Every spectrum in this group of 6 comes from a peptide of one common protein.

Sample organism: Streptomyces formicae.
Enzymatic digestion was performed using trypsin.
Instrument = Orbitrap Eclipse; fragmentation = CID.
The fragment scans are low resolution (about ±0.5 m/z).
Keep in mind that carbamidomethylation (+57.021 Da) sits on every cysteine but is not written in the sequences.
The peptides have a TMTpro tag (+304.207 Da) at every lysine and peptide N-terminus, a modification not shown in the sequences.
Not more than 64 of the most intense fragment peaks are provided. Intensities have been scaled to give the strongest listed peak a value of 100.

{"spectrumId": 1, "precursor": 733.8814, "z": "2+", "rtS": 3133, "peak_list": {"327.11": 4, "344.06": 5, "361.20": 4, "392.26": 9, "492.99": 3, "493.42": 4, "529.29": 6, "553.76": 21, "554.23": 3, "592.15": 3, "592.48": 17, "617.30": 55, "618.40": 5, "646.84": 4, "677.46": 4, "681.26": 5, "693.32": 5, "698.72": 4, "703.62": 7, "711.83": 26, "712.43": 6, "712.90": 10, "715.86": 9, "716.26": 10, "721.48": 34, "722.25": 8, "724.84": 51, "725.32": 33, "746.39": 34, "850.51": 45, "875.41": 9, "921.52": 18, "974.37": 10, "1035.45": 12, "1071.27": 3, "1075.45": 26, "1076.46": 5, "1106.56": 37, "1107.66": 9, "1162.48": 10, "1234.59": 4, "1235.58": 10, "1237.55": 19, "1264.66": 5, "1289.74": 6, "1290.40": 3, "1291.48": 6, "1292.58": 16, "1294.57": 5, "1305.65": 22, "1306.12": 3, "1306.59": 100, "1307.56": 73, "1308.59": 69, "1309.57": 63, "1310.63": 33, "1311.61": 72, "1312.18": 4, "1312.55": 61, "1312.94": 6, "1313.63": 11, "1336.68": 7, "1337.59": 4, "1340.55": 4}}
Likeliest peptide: STVEEANAWR
ID confidence: 0.99
Next best: none in contention
Fragment assignments:
y2	361.20
y5	617.30
y6	746.39
y7	875.41
y8	974.37
y9	1075.45
b1	392.26
b2	493.42
b3	592.48
b4	721.48
b5	850.51
b6	921.52
b7	1035.45
b8	1106.56
b9	1292.58
y2-NH3	344.06
a4	693.32
a9	1264.66
prec-H2O++	724.84
y5 iso1	618.40
y9 iso1	1076.46
b8 iso1	1107.66

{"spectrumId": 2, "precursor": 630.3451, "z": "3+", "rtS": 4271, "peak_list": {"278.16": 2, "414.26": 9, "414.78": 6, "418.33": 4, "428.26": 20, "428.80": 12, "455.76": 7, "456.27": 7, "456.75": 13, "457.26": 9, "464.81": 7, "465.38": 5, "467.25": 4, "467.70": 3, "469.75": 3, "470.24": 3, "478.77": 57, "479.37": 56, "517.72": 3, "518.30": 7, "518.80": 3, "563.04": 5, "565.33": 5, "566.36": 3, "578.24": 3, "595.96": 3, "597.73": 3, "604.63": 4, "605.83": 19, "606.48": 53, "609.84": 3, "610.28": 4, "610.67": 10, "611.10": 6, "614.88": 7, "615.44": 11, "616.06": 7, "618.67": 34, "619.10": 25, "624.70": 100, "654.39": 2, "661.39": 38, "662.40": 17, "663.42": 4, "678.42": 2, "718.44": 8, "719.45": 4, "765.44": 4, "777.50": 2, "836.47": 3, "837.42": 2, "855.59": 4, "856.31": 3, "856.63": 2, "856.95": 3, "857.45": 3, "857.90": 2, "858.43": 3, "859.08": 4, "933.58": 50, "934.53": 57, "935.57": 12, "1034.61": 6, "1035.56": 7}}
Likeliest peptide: LGADGHTPASLFVSGR
ID confidence: 0.99
Next best: none in contention
Fragment assignments:
y5	565.33
y6	678.42
y7	765.44
y8	836.47
y9	933.58
y9++	467.25
y10	1034.61
y12++	614.88
b4	661.39
b5	718.44
b6	855.59
b6++	428.26
b7++	478.77
b10++	606.48
b2-H2O	457.26
prec-H2O+++	624.70
b4 iso1	662.40
b5 iso1	719.45

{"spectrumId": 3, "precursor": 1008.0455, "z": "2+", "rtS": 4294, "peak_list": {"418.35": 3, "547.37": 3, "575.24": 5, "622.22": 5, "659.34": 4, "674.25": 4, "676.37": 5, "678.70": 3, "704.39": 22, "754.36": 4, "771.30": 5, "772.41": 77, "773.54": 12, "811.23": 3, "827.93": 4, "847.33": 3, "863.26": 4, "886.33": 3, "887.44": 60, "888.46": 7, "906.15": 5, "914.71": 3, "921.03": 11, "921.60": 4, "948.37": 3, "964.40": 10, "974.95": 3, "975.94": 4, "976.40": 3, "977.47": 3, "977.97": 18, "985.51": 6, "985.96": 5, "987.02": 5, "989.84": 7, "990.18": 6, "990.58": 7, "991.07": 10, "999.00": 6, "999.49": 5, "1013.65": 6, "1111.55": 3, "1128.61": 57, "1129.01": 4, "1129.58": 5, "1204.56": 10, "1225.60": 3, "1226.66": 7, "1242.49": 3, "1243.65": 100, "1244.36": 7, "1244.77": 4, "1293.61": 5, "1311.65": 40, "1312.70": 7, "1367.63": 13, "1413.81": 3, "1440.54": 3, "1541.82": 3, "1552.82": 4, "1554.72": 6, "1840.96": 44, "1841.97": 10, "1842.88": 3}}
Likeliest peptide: RNEPLVDDIGQLADR
ID confidence: 0.99
Next best: none in contention
Fragment assignments:
y6	659.34
y7	772.41
y8	887.44
y12	1311.65
y14	1554.72
b2	575.24
b3	704.39
b6	1013.65
b7	1128.61
b8	1243.65
b10	1413.81
b11	1541.82
b14	1840.96
b14++	921.03
y7-H2O	754.36
y12-H2O	1293.61
b7-NH3	1111.55
b8-H2O	1225.60
b8-NH3	1226.66
a2	547.37
a3	676.37
prec-H2O++	999.00
y7 iso1	773.54
y8 iso1	888.46
y12 iso1	1312.70
b14 iso1	1841.97

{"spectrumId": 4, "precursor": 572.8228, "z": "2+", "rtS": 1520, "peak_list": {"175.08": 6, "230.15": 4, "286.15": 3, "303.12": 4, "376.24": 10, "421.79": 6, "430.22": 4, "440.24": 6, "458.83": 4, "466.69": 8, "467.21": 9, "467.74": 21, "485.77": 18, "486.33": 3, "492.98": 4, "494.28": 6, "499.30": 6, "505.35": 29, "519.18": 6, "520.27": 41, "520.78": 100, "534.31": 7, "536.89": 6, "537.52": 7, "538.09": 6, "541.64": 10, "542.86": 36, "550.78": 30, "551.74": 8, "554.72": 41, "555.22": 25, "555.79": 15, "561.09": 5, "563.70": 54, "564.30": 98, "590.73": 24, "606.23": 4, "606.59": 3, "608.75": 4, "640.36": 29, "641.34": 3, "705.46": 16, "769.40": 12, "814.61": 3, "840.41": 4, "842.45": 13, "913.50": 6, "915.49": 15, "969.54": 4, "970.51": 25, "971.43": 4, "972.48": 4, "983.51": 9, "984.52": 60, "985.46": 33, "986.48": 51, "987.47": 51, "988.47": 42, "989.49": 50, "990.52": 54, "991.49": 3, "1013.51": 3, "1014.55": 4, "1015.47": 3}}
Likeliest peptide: AETVHQR
ID confidence: 0.99
Next best: none in contention
Fragment assignments:
y1	175.08
y2	303.12
y3	440.24
y5	640.36
y6	769.40
b1	376.24
b2	505.35
b3	606.23
b4	705.46
b5	842.45
b6	970.51
b6++	485.77
y2-NH3	286.15
prec-H2O++	564.30
y5 iso1	641.34
b6 iso1	971.43

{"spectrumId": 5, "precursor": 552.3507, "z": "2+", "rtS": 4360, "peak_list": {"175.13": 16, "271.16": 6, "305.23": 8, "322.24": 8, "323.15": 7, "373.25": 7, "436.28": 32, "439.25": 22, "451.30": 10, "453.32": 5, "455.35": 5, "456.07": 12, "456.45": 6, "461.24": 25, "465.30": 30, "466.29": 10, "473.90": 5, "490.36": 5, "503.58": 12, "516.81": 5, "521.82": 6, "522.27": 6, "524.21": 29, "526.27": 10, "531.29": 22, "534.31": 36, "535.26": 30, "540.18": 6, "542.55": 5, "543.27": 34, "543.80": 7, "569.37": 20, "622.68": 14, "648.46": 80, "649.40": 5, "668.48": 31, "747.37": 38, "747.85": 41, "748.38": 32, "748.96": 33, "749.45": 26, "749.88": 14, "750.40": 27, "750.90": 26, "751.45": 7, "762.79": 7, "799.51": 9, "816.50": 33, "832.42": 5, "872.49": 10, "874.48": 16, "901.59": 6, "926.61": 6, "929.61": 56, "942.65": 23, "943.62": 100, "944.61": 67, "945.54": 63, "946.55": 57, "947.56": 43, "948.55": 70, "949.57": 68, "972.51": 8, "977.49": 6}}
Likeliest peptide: MVLPAIR
ID confidence: 0.99
Next best: none in contention
Fragment assignments:
y1	175.13
y4	456.45
y5	569.37
y6	668.48
b1	436.28
b3	648.46
b5	816.50
b6	929.61
y2-NH3	271.16
y4-NH3	439.25
a6	901.59
prec-H2O++	543.27
b3 iso1	649.40

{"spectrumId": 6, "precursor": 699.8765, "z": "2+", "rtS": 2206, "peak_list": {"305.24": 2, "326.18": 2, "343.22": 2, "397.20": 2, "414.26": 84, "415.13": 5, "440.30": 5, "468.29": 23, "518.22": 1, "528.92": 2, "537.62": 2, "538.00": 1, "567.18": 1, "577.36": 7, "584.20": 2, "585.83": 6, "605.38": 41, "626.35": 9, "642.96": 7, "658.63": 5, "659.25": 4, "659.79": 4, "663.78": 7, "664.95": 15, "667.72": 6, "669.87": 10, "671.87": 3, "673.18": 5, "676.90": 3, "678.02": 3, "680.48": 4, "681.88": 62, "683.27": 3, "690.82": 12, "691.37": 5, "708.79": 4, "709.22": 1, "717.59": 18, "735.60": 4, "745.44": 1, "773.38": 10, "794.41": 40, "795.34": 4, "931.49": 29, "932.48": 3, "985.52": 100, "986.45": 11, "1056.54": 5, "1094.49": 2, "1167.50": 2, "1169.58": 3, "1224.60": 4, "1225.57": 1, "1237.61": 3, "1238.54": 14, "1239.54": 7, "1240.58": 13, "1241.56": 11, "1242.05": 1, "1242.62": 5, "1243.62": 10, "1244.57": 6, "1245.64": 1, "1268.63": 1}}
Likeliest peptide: YHPAPDAPAR
ID confidence: 0.99
Next best: none in contention
Fragment assignments:
y3	343.22
y4	414.26
y6	626.35
y8	794.41
y9	931.49
b1	468.29
b2	605.38
b4	773.38
b6	985.52
b7	1056.54
b9	1224.60
y3-NH3	326.18
y4-NH3	397.20
a1	440.30
a2	577.36
prec-H2O++	690.82
y4 iso1	415.13
y8 iso1	795.34
y9 iso1	932.48
b6 iso1	986.45
b9 iso1	1225.57

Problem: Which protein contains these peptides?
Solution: Putative thioesterase (KY5_7339, A0A291QLE5).

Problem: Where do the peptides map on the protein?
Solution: YHPAPDAPAR (14-23), RNEPLVDDIGQLADR (62-76), LGADGHTPASLFVSGR (108-123), AETVHQR (131-137), MVLPAIR (165-171), STVEEANAWR (202-211).

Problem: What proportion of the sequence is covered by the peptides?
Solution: A total of 65 of 252 residues (26%).